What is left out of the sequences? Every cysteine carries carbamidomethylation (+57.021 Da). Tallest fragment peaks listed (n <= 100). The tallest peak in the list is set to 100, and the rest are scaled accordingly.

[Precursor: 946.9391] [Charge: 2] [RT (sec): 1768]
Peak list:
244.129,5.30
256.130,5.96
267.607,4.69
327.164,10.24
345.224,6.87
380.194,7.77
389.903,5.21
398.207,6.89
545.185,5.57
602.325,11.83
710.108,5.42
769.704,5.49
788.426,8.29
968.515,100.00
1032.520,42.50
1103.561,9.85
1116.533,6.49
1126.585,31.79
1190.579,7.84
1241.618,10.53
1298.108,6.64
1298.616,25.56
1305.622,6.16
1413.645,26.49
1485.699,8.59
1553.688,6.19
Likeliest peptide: AATTADGDSAPM(ox)SVQEAVR
Confidence in the match: 90%
Next best: none in contention
Modified residues: oxidation on M12; Error: +2.9 ppm; Bonds covered: 8 of 18; Organism: Leishmania mexicana; Observed mass: 1891.864 Da
Explained peaks: {"b3": 244.129, "int SAP": 256.130, "b4-18": 327.164, "y3": 345.224, "b5-18": 398.207, "y5": 602.325, "y7": 788.426, "y9-64": 968.515, "y9": 1032.520, "y10": 1103.561, "y11-64": 1126.585, "y11": 1190.579, "y12-64": 1241.618, "y12": 1305.622}

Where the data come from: Sample species: Leishmania mexicana MHOM/GT/2001/U1103. Sample conditions: strain: MHOM/GT/2001/U1103 Cas9 T7; material: flagellar skeletons (axonemes) of promastigotes; genotype: parental (Cas9 T7); extract: detergent- and salt-insoluble flagellar skeleton fraction. Enzyme: trypsin. Acquisition details: instrument Q Exactive, fragmentation HCD.